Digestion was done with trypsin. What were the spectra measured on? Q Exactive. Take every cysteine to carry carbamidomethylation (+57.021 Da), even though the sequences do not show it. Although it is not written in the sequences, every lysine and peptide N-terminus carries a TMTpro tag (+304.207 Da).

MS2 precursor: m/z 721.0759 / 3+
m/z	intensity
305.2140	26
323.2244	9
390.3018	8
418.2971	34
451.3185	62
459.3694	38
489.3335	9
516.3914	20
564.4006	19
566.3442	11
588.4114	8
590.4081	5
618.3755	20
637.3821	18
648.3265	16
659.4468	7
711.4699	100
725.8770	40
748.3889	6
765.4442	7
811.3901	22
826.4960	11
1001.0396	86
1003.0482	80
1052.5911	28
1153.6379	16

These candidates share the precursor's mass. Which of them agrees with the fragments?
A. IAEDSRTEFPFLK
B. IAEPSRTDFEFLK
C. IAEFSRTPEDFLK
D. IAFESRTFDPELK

Selected: C, IAEFSRTPEDFLK. Matched b and y ion counts: 7 for A, 7 for B, 11 for C and 7 for D.

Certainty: very strong
Fragment assignments: [(305.2140, "intact tag"), (390.3018, "a1"), (418.2971, "b1"), (451.3185, "y1"), (489.3335, "b2"), (564.4006, "y2"), (618.3755, "b3"), (711.4699, "y3"), (725.8770, "b10(2+)"), (765.4442, "b4"), (826.4960, "y4"), (1052.5911, "y6"), (1153.6379, "y7")]